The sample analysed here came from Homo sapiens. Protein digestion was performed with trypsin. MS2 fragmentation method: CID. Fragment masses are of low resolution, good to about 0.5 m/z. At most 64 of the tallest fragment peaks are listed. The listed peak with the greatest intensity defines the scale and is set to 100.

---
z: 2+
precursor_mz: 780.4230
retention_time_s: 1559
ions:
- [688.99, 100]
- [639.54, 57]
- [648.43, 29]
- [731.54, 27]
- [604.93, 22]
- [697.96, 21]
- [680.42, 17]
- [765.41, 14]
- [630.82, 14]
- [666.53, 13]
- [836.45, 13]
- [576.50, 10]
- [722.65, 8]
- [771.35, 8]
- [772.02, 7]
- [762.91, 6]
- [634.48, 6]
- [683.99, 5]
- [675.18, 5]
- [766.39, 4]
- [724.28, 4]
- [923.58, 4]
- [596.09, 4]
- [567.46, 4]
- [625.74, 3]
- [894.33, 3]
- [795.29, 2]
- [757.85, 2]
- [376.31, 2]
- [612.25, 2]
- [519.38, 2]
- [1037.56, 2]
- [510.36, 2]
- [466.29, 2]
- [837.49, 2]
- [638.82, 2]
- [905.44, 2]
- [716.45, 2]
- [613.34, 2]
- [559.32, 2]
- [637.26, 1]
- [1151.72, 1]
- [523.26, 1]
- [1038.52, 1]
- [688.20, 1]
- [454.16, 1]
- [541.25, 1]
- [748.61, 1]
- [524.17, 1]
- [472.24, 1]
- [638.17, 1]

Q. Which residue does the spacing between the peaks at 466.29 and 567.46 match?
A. Gap: 101.17 | Match: threonine (T) | Residue mass: 101.05

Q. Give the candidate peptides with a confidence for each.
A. [+229.1629]-VHTVVASNNGSVF
Chance of being right: 99%

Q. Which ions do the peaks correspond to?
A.
- b2+, 466.29
- y5+, 523.26
- b3+, 567.46
- b9++, 576.50
- b10++, 604.93
- b11-H2O++, 639.54
- b4-H2O+, 648.43
- b4+, 666.53
- b12-H2O++, 688.99
- b12++, 697.96
- y7+, 724.28
- b5+, 765.41
- b5+ 13C, 766.39
- prec-H2O++, 771.35
- y8+, 795.29
- b6+, 836.45
- b6+ 13C, 837.49
- y9+, 894.33
- b7+, 923.58
- b8+, 1037.56
- b8+ 13C, 1038.52

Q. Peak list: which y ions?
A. y5, y7, y8 and y9.

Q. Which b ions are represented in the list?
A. b2, b3, b4, b5, b6, b7, b8, b9, b10 and b12.

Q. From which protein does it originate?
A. Propionyl-CoA carboxylase alpha chain, mitochondrial (PCCA, P05165), residues 569 to 581.

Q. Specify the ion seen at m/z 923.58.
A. The peak at m/z 923.58 is b7+: the first 7 residues (VHTVVAS), charge 1+.